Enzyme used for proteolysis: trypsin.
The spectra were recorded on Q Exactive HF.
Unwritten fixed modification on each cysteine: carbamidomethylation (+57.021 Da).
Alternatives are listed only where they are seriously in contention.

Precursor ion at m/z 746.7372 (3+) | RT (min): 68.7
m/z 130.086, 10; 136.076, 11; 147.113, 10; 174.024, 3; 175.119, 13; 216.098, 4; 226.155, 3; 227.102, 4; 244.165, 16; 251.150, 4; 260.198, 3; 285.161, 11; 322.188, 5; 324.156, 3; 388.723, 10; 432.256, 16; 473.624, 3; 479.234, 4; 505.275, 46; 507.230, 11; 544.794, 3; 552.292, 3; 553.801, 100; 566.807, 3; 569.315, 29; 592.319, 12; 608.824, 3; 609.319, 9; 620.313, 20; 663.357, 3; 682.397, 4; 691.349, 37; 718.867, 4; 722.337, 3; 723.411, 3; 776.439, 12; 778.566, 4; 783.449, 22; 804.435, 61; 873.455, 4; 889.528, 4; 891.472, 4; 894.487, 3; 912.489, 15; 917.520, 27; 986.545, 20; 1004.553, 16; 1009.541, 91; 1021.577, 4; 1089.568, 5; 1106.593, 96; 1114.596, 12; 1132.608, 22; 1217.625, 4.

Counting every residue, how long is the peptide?
Number of residues: 22.

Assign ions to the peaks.
175.119 = y1, 432.256 = y4, 569.315 = y5, 285.161 = y5(2+), 682.397 = y6, 783.449 = y7, 912.489 = y8, 1009.541 = y9, 505.275 = y9(2+), 1106.593 = y10, 553.801 = y10(2+), 507.230 = b6, 620.313 = b7, 691.349 = b8, 804.435 = b9, 917.520 = b10, 1004.553 = b11, 1132.608 = b12, 566.807 = b12(2+), 552.292 = y5-NH3, 1089.568 = y10-NH3, 544.794 = y10-H2O(2+), 1217.625 = y11-NH3, 608.824 = y11-H2O(2+), 609.319 = y11-NH3(2+), 986.545 = b11-H2O, 1114.596 = b12-H2O, 479.234 = a6, 592.319 = a7, 663.357 = a8, 776.439 = a9, 889.528 = a10, 216.098 = internal-SQ, 227.102 = internal-PE, 251.150 = internal-HL, 322.188 = internal-HLA, 324.156 = internal-PPE

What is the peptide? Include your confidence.
GGGPTHLAILSQPPETIHGSLR
Estimated probability: 99%

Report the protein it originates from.
phosphoenolpyruvate carboxylase (KK1_032556, A0A151RTK6), residues 643 to 664.

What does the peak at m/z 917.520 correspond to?
That's b10 at m/z 917.520, in other words the first 10 residues (GGGPTHLAIL), charge 1+.